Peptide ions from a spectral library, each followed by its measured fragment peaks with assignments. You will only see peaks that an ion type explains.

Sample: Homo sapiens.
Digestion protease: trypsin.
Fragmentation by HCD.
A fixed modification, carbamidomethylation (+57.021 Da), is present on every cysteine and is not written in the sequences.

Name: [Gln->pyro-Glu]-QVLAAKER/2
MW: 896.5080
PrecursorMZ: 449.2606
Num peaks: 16
101.071 17 imm Q
102.055 16 imm E
157.133 10 int. LA-CO
175.118 52 y1
183.112 31 a2
185.128 9 int. LA
252.150 13 y4++
287.668 42 y5++
304.159 17 y2
324.190 55 b3
344.209 46 y6++
395.228 21 b4
432.256 47 y3
503.292 93 y4
574.328 100 y5
687.411 22 y6
Confidence: firm